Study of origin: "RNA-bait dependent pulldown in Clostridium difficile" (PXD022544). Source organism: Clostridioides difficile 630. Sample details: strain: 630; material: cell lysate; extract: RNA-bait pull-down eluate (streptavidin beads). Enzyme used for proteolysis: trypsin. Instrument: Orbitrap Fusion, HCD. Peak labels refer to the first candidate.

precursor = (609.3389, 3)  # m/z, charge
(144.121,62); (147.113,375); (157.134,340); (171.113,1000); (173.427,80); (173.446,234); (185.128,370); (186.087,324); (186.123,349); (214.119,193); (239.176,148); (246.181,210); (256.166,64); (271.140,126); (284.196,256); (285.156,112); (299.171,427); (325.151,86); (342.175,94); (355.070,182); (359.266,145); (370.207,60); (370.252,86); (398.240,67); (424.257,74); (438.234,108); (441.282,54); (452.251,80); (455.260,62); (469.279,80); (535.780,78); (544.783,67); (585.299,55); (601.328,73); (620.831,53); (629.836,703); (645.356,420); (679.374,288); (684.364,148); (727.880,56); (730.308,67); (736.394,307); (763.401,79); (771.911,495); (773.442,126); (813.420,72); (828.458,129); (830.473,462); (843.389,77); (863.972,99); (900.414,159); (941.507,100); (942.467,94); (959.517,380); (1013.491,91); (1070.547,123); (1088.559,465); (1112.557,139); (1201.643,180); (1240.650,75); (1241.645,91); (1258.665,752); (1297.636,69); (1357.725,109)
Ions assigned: 147.113 (y1+), 157.134 (internal AL-CO), 171.113 (b2+), 185.128 (internal AL), 186.087 (internal AN), 186.123 (internal GK), 214.119 (internal NV), 246.181 (y2+), 256.166 (internal ALA), 271.140 (internal NVG), 284.196 (b3+), 285.156 (internal ANV), 299.171 (internal LAN), 342.175 (internal ANVG), 359.266 (y3+), 370.207 (internal ALAN), 398.240 (internal LANV), 441.282 (a5+), 452.251 (b5-NH3+), 469.279 (b5+), 535.780 (y10-H2O++), 544.783 (y10++), 601.328 (y11++), 620.831 (y12-H2O++), 629.836 (y12++), 645.356 (y6+), 679.374 (y13++), 727.880 (y14-NH3++), 736.394 (y14++), 763.401 (y15-NH3++), 771.911 (y15++), 828.458 (y16++), 830.473 (y8+), 863.972 (y17++), 941.507 (y9-H2O+), 959.517 (y9+), 1070.547 (y10-H2O+), 1088.559 (y10+), 1201.643 (y11+), 1240.650 (y12-H2O+), 1241.645 (y12-NH3+), 1258.665 (y12+), 1357.725 (y13+)
Ranking:
#1 VALANVGLEEGKGNDLVK | firm, 99%
Formula: C79H136N22O27 | Calculated mass: 1824.9945 Da | Precursor error: +0.2 ppm | Explained intensity: 82% | Bond coverage: 14 of 17 | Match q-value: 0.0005 | Protein match: Phosphate acyltransferase (plsX, Q18B41) | Location: 175-192 | Measured neutral mass: 1824.995 Da | Order not shown by the fragments: G11-K12, G13-D15